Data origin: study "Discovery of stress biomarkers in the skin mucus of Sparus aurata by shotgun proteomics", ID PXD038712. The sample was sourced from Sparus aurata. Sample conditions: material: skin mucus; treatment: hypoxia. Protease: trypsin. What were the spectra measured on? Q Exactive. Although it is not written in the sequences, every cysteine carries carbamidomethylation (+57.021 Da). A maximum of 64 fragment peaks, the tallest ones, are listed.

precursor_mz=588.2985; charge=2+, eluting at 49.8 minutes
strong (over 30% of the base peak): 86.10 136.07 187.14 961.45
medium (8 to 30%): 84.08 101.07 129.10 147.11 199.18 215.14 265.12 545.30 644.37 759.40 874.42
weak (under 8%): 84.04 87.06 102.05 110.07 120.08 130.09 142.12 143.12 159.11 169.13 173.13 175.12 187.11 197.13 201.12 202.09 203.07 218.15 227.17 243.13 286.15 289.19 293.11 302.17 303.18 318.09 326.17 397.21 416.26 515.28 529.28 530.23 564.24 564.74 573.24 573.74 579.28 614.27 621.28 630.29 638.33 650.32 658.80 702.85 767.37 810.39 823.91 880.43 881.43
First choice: TLSDDVEIQR (almost certain)
Mods: none
Formula: C48H82N14O20
Calculated monoisotopic mass: 1174.5830 Da
Mass error: -0.5 ppm
Explained intensity: 63%
Bonds covered: 8 of 9
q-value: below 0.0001
Protein: Anterior gradient 2 (AGR2, A0A671U4C8)
Residues whose order the peaks leave open: T1-L2
Peak labels: {"84.04": "imm(E-H2O)", "86.10": "imm(L/I)", "101.07": "imm(Q)", "102.05": "imm(E)", "173.13": "int. LS-CO", "175.12": "y1", "187.14": "a2", "197.13": "b2-H2O", "201.12": "int. LS", "203.07": "int. SD", "215.14": "b2", "243.13": "int. EI", "286.15": "y2-NH3", "302.17": "b3", "303.18": "y2", "318.09": "int. SDD", "416.26": "y3", "545.30": "y4", "644.37": "y5", "759.40": "y6", "874.42": "y7", "961.45": "y8"}